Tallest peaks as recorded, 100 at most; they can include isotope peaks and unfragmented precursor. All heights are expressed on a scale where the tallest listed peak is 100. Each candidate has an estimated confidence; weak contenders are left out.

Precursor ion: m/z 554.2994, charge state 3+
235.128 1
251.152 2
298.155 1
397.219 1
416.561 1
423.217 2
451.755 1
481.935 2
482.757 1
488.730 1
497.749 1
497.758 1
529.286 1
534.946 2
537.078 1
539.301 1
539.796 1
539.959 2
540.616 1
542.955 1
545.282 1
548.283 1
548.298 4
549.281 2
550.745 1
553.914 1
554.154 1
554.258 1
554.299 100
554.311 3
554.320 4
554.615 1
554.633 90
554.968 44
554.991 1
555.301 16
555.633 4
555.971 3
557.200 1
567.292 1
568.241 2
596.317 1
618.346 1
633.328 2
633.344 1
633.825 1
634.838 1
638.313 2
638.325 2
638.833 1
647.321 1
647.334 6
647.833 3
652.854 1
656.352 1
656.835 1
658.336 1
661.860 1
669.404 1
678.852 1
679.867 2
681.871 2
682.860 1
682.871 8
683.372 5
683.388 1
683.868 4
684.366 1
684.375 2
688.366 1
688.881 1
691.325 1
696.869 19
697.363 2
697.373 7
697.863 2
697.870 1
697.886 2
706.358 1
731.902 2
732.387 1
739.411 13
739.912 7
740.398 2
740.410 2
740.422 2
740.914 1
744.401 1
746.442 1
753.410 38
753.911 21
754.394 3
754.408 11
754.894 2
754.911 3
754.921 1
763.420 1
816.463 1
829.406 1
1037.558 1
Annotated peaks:
mz,ion
669.404,y6
816.463,y7
652.854,y12(2+)
423.217,b8(2+)
647.334,b12(2+)
696.869,b13(2+)
753.410,b14(2+)
251.152,y2-H2O
638.325,b12-H2O(2+)
744.401,b14-H2O(2+)
548.298,precursor-H2O(3+)
554.299,precursor(3+)
647.833,b12(2+) isotope
697.373,b13(2+) isotope
697.870,b13(2+) 2nd isotope
753.911,b14(2+) isotope
754.408,b14(2+) 2nd isotope
754.911,b14(2+) 3rd isotope
Interpretation: (+42.01)-TGRGTSSRFLTSVLH
Conf.: confident, 99%
Not ruled out: none
Bond coverage: 6 of 14 | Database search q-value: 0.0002 | Taxon: Mus musculus

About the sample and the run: Organism of origin: Mus musculus. Sample conditions: material: liver; extract: endogenous peptide extract. Enzyme: none (no digestion step). Data were collected on timsTOF HT.